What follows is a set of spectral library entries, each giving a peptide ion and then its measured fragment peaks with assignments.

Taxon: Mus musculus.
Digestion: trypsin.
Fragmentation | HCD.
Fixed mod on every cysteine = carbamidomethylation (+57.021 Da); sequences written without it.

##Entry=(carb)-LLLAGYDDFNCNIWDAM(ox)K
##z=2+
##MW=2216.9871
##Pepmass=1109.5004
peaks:
129.102 16 "a1"
136.076 7 "Imm-Y"
147.113 5 "y1"
154.123 3
157.097 37 "b1"
171.149 3
227.175 8 "int. LL"
242.150 3 "int. LAG"
242.186 6 "a2"
270.181 100 "b2"
294.149 6 "y2"
301.188 5 "y3-CH4SO"
355.234 3 "int. LLAG"
365.185 12 "y3"
383.265 47 "b3"
416.214 8 "y4-CH4SO"
454.302 14 "b4"
480.212 14 "y4"
511.325 8 "b5"
602.292 15 "y5-CH4SO"
666.291 25 "y5"
715.379 3 "y6-CH4SO"
779.377 6 "y6"
893.418 6 "y7"
989.446 3 "y8-CH4SO"
1053.446 5 "y8"
1066.548 3
1092.526 6
1099.420 3
1103.498 3 "y9-CH4SO"
1167.492 10 "y9"
1170.449 3
1250.553 3
1314.562 3 "y10"
1429.587 3 "y11"
1480.616 7 "y12-CH4SO"
1544.612 6 "y12"
1700.704 6 "y14-CH4SO"
1764.703 6 "y14"
1835.727 2 "y15"
How sure: 0.90

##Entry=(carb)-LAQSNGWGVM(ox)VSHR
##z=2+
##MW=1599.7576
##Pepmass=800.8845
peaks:
101.071 29 "Imm-Q"
120.081 16
129.102 44 "a1"
136.076 17
157.097 81 "b1"
169.133 38
175.119 52 "y1"
185.128 22
200.103 36
210.087 25
228.097 30
228.134 49 "b2"
245.161 23
312.178 17 "y2"
313.187 22
399.209 55 "y3"
498.277 25 "y4"
581.315 33 "y5-CH4SO"
597.263 16 "b6-NH3"
614.288 24 "b6"
643.347 22
645.313 47 "y5"
671.845 15
684.403 31
722.840 15 "y13²⁺"
737.405 79 "y7-CH4SO"
744.382 23 "y6"
758.373 21
923.483 27 "y8-CH4SO"
980.503 59 "y9-CH4SO"
987.481 24 "y8"
1032.549 26
1044.503 41 "y9"
1089.567 96
1094.546 43 "y10-CH4SO"
1158.547 31 "y10"
1181.578 77 "y11-CH4SO"
1188.636 27
1245.580 54 "y11"
1285.688 100
How sure: 0.85

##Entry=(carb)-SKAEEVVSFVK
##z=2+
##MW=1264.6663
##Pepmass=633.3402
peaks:
120.081 22 "Imm-F"
129.102 100 "y1-H2O"
130.087 14 "y1-NH3"
136.076 5
145.097 8
147.113 29 "y1"
155.118 5
171.113 4
173.092 9
175.119 7
183.149 4
198.124 8
216.134 38
228.134 6
242.114 11 "b2-NH3"
246.181 12 "y2"
259.140 4 "b2"
269.161 9
287.172 7
312.168 11 "b3-H2O"
330.129 5 "int. AEE"
330.177 6 "b3"
393.249 10 "y3"
429.199 5 "int. AEEV"
480.282 22 "y4"
568.322 8 "y10²⁺"
579.350 15 "y5"
611.836 8
624.827 5 "parent-NH3²⁺"
678.418 11 "y6"
743.396 6
751.398 5
807.463 19 "y7"
833.437 7
918.491 5 "y8-H2O"
936.505 31 "y8"
964.476 4
1007.540 58 "y9"
1093.519 5
1136.638 5
How sure: 0.90

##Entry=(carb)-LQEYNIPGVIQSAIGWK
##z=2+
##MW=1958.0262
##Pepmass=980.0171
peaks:
129.102 5 "a1"
133.086 23
154.122 21
157.097 8 "b1"
157.133 8
171.149 32
242.150 15 "int. AIG"
258.108 19
273.082 18
285.156 25 "b2"
293.222 7
307.237 7
327.226 7
331.208 8
341.243 14
355.221 4
358.170 6
371.192 15
386.165 18
414.198 46 "b3"
494.359 4
515.210 28
535.219 5
574.336 5 "y5"
577.262 7 "b4"
628.292 21
631.269 7
653.357 5
661.363 5 "y6"
761.382 5
766.446 6
787.362 6 "b6-NH3"
804.389 15 "b6"
875.459 5
902.506 7 "y8"
1103.572 6
1104.569 17
1155.649 100 "y11"
1217.656 19
1331.738 13
How sure: 0.85